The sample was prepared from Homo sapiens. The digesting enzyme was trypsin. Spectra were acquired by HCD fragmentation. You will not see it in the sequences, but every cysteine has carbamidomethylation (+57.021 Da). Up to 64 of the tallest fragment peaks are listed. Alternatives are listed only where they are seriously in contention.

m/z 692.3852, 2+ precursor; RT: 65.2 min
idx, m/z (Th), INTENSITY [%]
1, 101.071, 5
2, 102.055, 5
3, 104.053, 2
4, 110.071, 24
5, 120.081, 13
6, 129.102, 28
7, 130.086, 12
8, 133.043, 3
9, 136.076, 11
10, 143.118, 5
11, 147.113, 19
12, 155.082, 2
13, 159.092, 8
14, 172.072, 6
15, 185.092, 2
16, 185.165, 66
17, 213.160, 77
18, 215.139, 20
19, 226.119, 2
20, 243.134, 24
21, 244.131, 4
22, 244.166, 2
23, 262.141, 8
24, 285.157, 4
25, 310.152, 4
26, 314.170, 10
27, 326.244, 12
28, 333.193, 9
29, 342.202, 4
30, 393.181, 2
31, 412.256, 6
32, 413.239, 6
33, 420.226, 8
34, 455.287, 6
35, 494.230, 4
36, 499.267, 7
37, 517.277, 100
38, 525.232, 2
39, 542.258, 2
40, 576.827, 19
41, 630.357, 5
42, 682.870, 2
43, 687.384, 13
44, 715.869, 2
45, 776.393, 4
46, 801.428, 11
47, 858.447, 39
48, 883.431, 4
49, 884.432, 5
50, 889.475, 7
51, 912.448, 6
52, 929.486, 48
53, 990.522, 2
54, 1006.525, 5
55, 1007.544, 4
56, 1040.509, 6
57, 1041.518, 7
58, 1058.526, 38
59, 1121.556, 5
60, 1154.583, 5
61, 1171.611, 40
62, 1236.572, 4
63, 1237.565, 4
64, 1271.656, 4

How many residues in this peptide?
13 residues in total.

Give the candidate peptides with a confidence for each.
  IVLEAGNGLPSWK (prob. 99%)

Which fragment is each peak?
y1 147.113 | y2 333.193 | y3 420.226 | y4 517.277 | y5 630.357 | y6 687.384 | y7 801.428 | y8 858.447 | y9 929.486 | y10 1058.526 | y11 1171.611 | b2 213.160 | b3 326.244 | b4 455.287 | y1-H2O 129.102 | y1-NH3 130.086 | y4-H2O 499.267 | y10-H2O 1040.509 | y11-NH3 1154.583 | a2 185.165 | int(GN) 172.072 | int(PS) 185.092 | int(LE-CO) 215.139 | int(LE) 243.134 | int(NGL) 285.157 | int(LEA) 314.170 | int(VLE) 342.202 | int(VLEA) 413.239 | imm(E) 102.055 | imm(W) 159.092 | y10-H2O isotope 1041.518

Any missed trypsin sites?
Zero missed sites.

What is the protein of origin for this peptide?
Zinc finger protein 827 (ZNF827, Q17R98), residues 799 to 811.

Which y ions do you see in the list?
y1, y2, y3, y4, y5, y6, y7, y8, y9, y10 and y11.